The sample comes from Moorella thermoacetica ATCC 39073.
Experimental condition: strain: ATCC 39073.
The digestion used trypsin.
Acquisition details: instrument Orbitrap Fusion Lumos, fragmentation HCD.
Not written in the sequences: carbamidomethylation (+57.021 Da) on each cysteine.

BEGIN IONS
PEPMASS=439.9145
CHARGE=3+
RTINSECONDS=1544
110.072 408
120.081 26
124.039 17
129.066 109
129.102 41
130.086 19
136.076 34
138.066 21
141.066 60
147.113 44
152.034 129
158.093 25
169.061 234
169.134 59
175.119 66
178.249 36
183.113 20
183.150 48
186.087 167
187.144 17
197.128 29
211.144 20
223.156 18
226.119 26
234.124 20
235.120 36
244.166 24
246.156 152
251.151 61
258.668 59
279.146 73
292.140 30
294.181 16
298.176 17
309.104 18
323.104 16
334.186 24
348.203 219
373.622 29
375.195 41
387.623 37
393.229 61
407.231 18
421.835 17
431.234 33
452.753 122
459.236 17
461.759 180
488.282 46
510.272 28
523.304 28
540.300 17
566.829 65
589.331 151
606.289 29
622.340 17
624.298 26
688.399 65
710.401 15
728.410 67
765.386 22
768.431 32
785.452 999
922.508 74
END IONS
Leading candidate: GQPLHPVTIEAR - 0.99
Share of listed intensity explained: 74%
Cleavages seen: 9 of 11
Neutral mass: 1316.722 Da
Stretches of unproven order: G1-Q2, P3-L4
Peak assignments:
- 110.072: immonium H
- 158.093: a2
- 169.061: b2-17
- 169.134: internal-PV-28
- 175.119: y1
- 183.150: internal-PL-28
- 186.087: b2
- 197.128: internal-PV
- 211.144: internal-PL
- 223.156: internal-LH-28
- 226.119: internal-QP
- 235.120: internal-HP
- 246.156: y2
- 251.151: internal-LH
- 298.176: internal-PVT
- 334.186: internal-HPV
- 348.203: internal-PLH
- 375.195: y3
- 393.229: y7^2
- 452.753: y8-18^2
- 461.759: y8^2
- 488.282: y4
- 540.300: internal-PVTIE
- 566.829: y10^2
- 589.331: y5
- 622.340: y11-17^2
- 688.399: y6
- 768.431: y7-17
- 785.452: y7
- 922.508: y8